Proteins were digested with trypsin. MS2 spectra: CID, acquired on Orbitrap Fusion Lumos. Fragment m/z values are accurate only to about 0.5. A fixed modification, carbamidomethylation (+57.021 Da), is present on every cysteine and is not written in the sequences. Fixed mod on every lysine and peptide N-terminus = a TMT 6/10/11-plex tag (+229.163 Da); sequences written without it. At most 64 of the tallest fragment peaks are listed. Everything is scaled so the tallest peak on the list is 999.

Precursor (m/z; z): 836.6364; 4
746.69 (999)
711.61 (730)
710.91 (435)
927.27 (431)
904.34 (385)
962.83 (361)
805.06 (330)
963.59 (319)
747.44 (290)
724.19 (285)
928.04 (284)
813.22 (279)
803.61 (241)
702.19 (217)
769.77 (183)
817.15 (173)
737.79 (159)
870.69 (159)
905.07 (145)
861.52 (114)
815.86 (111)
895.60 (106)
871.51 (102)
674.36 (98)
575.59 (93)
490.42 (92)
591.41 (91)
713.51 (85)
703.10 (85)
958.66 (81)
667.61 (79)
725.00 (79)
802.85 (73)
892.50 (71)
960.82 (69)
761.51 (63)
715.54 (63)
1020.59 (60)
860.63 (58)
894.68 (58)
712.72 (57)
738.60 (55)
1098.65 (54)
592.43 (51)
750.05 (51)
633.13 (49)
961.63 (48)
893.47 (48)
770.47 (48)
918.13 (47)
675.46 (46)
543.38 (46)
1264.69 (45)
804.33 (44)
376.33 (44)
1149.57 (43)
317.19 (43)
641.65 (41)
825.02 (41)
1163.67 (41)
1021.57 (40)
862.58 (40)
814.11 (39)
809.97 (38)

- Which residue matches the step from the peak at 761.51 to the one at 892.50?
  The match is methionine (M): gap 130.99, residue mass 131.04.

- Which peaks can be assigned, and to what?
  y(1) +K at 376.33, y(2) +N at 490.42, y(3) +T at 591.41, y(10)^2 at 710.91, y(11)^2 +A at 746.69, y(12)^2 +I at 802.85, y(13)^2 +D at 860.63, y(14)^2 +S at 904.34, y(15)^2 +I at 960.82, b(1) +S at 317.19, b(3) +PE at 543.38, b(4) +M at 674.36, b(5) +S at 761.51, b(6) +M at 892.50, b(7) +Q at 1020.59, b(8) +E at 1149.57, b(9) +D at 1264.69, b(12)^2 +CIS at 813.22, b(13)^2 +D at 870.69, b(14)^2 +I at 927.27, b(15)^2 +A at 962.83, b(13)-H2O^2 at 861.52, b(4) M+1 at 675.46, b(6) M+1 at 893.47, b(7) M+1 at 1021.57

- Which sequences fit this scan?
  SPEMSMQEDCISDIAPMQTDEQTNK - 0.99